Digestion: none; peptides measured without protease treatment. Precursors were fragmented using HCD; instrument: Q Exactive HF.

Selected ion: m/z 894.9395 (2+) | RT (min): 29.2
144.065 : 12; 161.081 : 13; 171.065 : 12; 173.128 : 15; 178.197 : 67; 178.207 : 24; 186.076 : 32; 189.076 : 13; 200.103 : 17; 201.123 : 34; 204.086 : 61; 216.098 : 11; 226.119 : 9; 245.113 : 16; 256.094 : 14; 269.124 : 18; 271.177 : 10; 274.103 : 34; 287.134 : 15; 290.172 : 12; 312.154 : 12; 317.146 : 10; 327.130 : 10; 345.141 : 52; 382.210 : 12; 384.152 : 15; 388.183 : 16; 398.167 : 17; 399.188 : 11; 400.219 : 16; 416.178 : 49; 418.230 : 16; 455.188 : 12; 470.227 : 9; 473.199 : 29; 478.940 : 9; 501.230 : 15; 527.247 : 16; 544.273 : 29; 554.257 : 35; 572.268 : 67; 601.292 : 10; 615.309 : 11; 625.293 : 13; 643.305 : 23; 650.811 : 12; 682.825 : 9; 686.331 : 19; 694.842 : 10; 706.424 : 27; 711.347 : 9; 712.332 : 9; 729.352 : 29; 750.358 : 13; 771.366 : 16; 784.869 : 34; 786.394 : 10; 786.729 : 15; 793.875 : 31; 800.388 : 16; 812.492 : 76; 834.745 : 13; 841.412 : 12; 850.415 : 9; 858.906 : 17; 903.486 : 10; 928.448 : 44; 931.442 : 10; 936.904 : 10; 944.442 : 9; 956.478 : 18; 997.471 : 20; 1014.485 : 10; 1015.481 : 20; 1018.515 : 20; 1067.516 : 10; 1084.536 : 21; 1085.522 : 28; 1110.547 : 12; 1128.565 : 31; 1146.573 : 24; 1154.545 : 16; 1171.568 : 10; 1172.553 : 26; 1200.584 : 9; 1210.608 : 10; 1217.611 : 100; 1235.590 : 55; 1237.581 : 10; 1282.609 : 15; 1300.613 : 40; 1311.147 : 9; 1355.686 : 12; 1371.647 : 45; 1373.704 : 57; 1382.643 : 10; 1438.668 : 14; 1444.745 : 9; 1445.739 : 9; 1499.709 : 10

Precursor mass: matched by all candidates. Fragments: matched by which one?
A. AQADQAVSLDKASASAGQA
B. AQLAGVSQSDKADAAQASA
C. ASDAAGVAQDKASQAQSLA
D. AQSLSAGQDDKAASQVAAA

Answer: C
The number of matched b and y ions is 5 for A, 3 for B, 26 for C and 6 for D.

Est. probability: 0.99
Interpreted peaks: {"173.128": "int SL-CO", "200.103": "int AQ", "201.123": "int SL", "216.098": "int SQ", "256.094": "b3-H2O", "269.124": "int ASQ-H2O", "274.103": "b3", "287.134": "int ASQ", "290.172": "y3", "317.146": "a4", "327.130": "b4-H2O", "345.141": "b4", "388.183": "a5", "398.167": "b5-H2O", "400.219": "y4-H2O", "416.178": "b5", "418.230": "y4", "455.188": "b6-H2O", "473.199": "b6", "544.273": "a7", "554.257": "b7-H2O", "572.268": "b7", "615.309": "a8", "625.293": "b8-H2O", "643.305": "b8", "650.811": "b14²⁺", "686.331": "b15²⁺", "750.358": "b16²⁺", "771.366": "b9", "784.869": "b17-H2O²⁺", "793.875": "b17²⁺", "841.412": "b18-H2O²⁺", "850.415": "b18²⁺", "903.486": "y9", "1014.485": "b11", "1018.515": "y10", "1067.516": "b12-H2O", "1085.522": "b12", "1128.565": "y11-H2O", "1146.573": "y11", "1154.545": "b13-H2O", "1172.553": "b13", "1200.584": "y12-NH3", "1217.611": "y12", "1282.609": "b14-H2O", "1300.613": "b14", "1355.686": "y14-H2O", "1371.647": "b15", "1373.704": "y14", "1444.745": "y15", "1445.739": "y15 M+1", "1499.709": "b16"}